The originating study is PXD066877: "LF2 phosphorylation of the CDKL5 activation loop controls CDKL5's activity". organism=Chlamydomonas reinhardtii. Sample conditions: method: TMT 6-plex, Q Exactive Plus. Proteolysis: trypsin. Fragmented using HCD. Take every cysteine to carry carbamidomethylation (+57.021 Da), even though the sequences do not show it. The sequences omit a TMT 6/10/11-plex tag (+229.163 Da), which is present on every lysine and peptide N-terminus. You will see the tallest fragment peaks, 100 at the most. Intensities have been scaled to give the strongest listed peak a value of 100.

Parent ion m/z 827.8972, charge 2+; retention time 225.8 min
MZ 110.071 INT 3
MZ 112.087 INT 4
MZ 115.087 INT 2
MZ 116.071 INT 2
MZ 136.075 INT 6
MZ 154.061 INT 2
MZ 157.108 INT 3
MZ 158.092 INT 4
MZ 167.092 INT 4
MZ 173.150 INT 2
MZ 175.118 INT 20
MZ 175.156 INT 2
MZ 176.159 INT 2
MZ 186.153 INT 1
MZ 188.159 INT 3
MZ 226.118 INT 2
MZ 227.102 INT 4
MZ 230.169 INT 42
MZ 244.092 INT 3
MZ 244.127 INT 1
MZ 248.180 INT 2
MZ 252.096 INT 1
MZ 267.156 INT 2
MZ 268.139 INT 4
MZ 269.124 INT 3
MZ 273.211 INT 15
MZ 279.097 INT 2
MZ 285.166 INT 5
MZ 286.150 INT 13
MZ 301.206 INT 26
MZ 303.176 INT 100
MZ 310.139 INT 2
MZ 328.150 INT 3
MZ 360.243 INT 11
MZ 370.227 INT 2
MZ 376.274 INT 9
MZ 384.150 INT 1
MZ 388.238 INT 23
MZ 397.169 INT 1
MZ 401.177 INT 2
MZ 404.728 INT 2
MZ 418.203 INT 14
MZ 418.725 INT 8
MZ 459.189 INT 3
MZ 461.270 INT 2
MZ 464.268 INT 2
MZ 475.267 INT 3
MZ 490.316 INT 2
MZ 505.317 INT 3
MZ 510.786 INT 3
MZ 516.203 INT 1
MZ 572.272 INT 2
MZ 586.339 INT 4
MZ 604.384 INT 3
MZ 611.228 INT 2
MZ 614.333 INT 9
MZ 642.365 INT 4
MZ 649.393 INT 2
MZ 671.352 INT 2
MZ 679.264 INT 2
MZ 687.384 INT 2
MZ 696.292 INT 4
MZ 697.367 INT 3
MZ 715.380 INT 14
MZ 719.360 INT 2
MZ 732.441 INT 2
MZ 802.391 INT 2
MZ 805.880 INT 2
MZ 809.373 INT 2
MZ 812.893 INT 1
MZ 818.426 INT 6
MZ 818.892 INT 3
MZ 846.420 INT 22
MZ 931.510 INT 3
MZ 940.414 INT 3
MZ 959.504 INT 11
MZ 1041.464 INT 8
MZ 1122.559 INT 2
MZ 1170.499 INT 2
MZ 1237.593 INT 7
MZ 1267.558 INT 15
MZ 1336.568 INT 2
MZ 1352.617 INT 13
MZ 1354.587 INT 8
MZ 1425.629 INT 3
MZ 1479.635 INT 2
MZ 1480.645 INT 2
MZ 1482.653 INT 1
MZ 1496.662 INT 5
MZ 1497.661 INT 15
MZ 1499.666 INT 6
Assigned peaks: 175.118 -> y1+ +R, 303.176 -> y2+ +Q, 418.203 -> y3+ +D, 696.292 -> y5+ +YD, 809.373 -> y6+ +I, 940.414 -> y7+ +M, 1041.464 -> y8+ +T, 1170.499 -> y9+ +E, 1267.558 -> y10+ +P, 1354.587 -> y11+ +S, 301.206 -> b1+ +A, 388.238 -> b2+ +S, 614.333 -> b4+ +PE, 715.380 -> b5+ +T, 846.420 -> b6+ +M, 959.504 -> b7+ +I, 1122.559 -> b8+ +Y, 1237.593 -> b9+ +D, 1352.617 -> b10+ +D, 157.108 -> y1-H2O+, 158.092 -> y1-NH3+, 285.166 -> y2-H2O+, 286.150 -> y2-NH3+, 401.177 -> y3-NH3+, 516.203 -> y4-NH3+, 679.264 -> y5-NH3+, 1336.568 -> y11-H2O+, 370.227 -> b2-H2O+, 697.367 -> b5-H2O+, 273.211 -> a1+, 360.243 -> a2+, 586.339 -> a4+, 687.384 -> a5+, 818.426 -> a6+, 931.510 -> a7+, 818.892 -> p-H2O++, 227.102 -> internal PE, 244.092 -> internal DQ, 279.097 -> internal YD, 310.139 -> internal PET-H2O, 328.150 -> internal PET, 459.189 -> internal PETM, 572.272 -> internal PETMI, 112.087 -> Imm-R-NH3, 136.075 -> Imm-Y, 230.169 -> cleaved tag
Likeliest peptide: ASPETMIYDDQR (prob. 99%)
Chemical formula: C67[13C]4H112N17[15N]O25S
Mass error: -4.4 ppm
Backbone bonds with an ion: 11 of 11
Source protein: Pyruvate kinase (CHLRE_05g234700v5, A0A2K3DST4)
Position in protein: 1204-1215
Precursor neutral mass: 1653.780 Da
Order not fixed by the main ion series: none